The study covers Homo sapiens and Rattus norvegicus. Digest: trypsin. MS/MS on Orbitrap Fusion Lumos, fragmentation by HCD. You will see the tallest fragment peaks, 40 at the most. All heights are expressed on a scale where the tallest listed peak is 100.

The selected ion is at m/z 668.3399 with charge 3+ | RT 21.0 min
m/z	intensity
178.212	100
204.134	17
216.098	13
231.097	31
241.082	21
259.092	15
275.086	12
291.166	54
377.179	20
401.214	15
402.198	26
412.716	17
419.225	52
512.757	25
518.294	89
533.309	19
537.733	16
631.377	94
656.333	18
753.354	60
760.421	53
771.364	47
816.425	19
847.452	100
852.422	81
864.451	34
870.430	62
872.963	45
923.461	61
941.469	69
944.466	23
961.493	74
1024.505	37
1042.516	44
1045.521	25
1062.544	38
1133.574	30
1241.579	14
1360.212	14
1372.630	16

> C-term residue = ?
It is lysine (K).

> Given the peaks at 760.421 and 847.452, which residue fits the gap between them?
The gap is 87.031, which matches serine (S), residue mass 87.032.

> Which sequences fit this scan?
EELNREVATNSELVQSGK
Assignment confidence: confident, 99%

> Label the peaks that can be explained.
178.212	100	?
204.134	17	y2
216.098	13	internal TN
231.097	31	a2
241.082	21	b2-H2O
259.092	15	b2
275.086	12	?
291.166	54	y3
377.179	20	b6-H2O 2+
401.214	15	y4-H2O
402.198	26	y4-NH3
412.716	17	?
419.225	52	y4
512.757	25	b9-H2O 2+
518.294	89	y5
533.309	19	?
537.733	16	?
631.377	94	y6
656.333	18	?
753.354	60	b6-H2O
760.421	53	y7
771.364	47	b6
816.425	19	y15 2+
847.452	100	y8
852.422	81	b7-H2O
864.451	34	y16-NH3 2+
870.430	62	b7
872.963	45	y16 2+
923.461	61	b8-H2O
941.469	69	b8
944.466	23	y9-NH3
961.493	74	y9
1024.505	37	b9-H2O
1042.516	44	b9
1045.521	25	y10-NH3
1062.544	38	y10
1133.574	30	y11
1241.579	14	?
1360.212	14	?
1372.630	16	b12